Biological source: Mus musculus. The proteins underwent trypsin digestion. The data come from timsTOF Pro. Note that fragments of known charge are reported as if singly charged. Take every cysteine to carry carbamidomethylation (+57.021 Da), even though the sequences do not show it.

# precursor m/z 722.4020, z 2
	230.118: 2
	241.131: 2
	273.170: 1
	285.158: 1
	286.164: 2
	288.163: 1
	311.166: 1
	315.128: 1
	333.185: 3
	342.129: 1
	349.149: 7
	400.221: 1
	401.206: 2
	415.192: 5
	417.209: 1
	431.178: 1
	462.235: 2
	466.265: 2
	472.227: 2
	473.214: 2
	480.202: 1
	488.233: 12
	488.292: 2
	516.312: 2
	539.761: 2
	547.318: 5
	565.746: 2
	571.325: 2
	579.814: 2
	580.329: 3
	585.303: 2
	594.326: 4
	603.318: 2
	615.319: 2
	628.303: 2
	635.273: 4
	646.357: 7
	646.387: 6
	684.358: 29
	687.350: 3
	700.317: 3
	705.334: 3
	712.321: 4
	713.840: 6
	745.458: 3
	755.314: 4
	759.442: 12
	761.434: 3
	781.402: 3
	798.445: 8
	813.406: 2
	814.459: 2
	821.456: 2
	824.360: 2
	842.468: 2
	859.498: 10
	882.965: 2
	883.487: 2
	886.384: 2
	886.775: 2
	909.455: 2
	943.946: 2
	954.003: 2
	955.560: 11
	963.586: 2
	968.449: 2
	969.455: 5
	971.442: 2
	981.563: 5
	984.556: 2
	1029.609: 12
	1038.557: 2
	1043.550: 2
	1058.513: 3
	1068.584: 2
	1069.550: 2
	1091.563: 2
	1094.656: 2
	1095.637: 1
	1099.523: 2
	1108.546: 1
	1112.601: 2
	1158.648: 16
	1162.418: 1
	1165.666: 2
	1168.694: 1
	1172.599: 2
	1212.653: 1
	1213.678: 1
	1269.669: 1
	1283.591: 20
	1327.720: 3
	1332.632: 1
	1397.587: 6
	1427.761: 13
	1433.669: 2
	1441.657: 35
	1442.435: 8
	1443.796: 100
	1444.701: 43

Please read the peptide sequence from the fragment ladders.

Precursor: m/z 722.4020; charge: 2+; neutral mass: 1442.789 Da.

Series: y; read from: C-terminus; start: water plus a proton (19.018):
y? 333.185: +314.167 = a mass that would fit K + W
y? 547.318: +214.133 = a mass that would fit L/I + T
y? 646.387: +99.069 = V
y? 745.458: +99.071 = V
y? 859.498: +114.040 = N
y? 1029.609: +170.111 = a mass that would fit A + V, or G + L/I
y? 1158.648: +129.039 = E
Spacing between the final y ion and MH+: 285.15 = a mass that would fit E + R, or V + W

b series, reading in from the N-terminus, initial value a proton (1.007):
b? 415.192: +414.185 = an unresolved gap
b? 472.227: +57.035 = G
b? 585.303: +113.076 = L/I
b? 1212.653: +627.350 = an unresolved gap
b? 1269.669: +57.016 = G
What is left from the last b ion to MH+ less water: 156.12 = R

From b 1212.653, y 333.185 and the neutral mass: 101.03 = T

Partial sequence: [gap 285.15]EGLNVV[gap 214.133]TGR. I and L are not distinguished.

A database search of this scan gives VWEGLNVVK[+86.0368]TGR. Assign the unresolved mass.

VW accounts for the 285.15 gap (calc. 285.148).
K[+86.0368] accounts for the 214.133 gap (calc. 214.132).
The peptide's calculated mass is 1442.788 Da.

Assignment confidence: 0.90
Fragment assignments:
333.185 → y3
415.192 → b3
472.227 → b4
547.318 → y4
571.325 → y10-NH3^2
585.303 → b5
646.387 → y5
745.458 → y6
781.402 → b7-NH3
842.468 → y7-NH3
859.498 → y7
955.560 → y8-NH3
1029.609 → y9
1158.648 → y10
1212.653 → b10
1269.669 → b11
1327.720 → y11-NH3
1443.796 → p